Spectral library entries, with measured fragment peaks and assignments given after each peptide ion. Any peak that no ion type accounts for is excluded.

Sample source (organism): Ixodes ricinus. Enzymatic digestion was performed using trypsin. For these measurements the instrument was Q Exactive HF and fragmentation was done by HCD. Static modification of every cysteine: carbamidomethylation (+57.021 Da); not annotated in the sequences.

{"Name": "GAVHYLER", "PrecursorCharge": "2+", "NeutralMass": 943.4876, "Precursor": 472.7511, "peaks": {"101.071": [10.5, "a2"], "110.072": [81.3, "Imm-H"], "158.094": [10.7, "y1-17"], "175.120": [53.1, "y1"], "301.128": [21.1, "HY internal"], "359.187": [95.1, "y5^2+"], "408.722": [14.1, "y6^2+"], "417.246": [25.4, "y3"], "580.311": [100.0, "y4"], "717.368": [54.9, "y5"]}}
Confidence in the match: very high, 99%

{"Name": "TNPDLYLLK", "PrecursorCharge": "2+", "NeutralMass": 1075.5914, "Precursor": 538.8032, "peaks": {"129.102": [17.7, "y1-18"], "130.086": [12.1, "y1-17"], "136.076": [4.8, "Imm-Y"], "147.113": [26.9, "y1"], "185.092": [6.8, "PD-28 internal"], "188.103": [18.3, "a2"], "198.088": [8.9, "b2-18"], "199.071": [25.4, "b2-17"], "199.180": [2.0, "LL-28 internal"], "213.087": [31.1, "PD internal"], "216.098": [57.9, "b2"], "227.176": [2.3, "LL internal"], "229.119": [1.5, "DL internal"], "242.186": [4.3, "y2-18"], "249.159": [4.5, "LY-28 internal"], "260.197": [23.1, "y2"], "277.155": [16.9, "LY internal"], "326.171": [46.4, "PDL internal"], "373.282": [23.5, "y3"], "390.239": [15.0, "LYL internal"], "392.182": [10.6, "DLY internal"], "411.152": [3.7, "b4-17"], "422.252": [2.1, "y7-18^2+"], "431.258": [51.7, "y7^2+"], "489.235": [38.9, "PDLY internal"], "503.323": [1.8, "LYLL internal"], "505.267": [6.6, "DLYL internal"], "524.231": [1.6, "b5-17"], "536.344": [22.8, "y4"], "602.319": [36.5, "PDLYL internal"], "649.428": [31.7, "y5"], "715.403": [12.1, "PDLYLL internal"], "764.457": [28.5, "y6"], "800.377": [1.6, "b7-17"], "843.492": [2.1, "y7-18"], "861.508": [100.0, "y7"]}}
Confidence in the match: very high, 99%

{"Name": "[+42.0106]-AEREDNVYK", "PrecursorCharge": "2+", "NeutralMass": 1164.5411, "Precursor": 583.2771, "peaks": {"129.102": [42.1, "y1-18"], "130.087": [42.5, "y1-17"], "136.076": [100.0, "Imm-Y"], "147.113": [39.7, "y1"], "310.178": [47.0, "y2"], "643.270": [46.8, "b5"], "757.307": [74.8, "b6"], "856.378": [65.5, "b7"], "991.450": [28.0, "a8"], "1019.432": [28.3, "b8"]}}
Confidence in the match: very high, 98%

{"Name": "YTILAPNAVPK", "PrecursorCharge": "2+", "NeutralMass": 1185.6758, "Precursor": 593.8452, "peaks": {"129.103": [40.2, "y1-18"], "136.076": [100.0, "Imm-Y"], "237.124": [51.8, "a2"], "244.167": [45.8, "y2"], "247.109": [58.6, "b2-18"], "265.120": [29.6, "b2"], "283.141": [76.2, "APN internal"], "360.191": [30.1, "b3-18"], "382.212": [38.7, "PNAV internal"], "625.362": [33.4, "y6"], "696.408": [68.2, "y7"], "809.489": [43.4, "y8"]}}
Confidence in the match: very high, 99%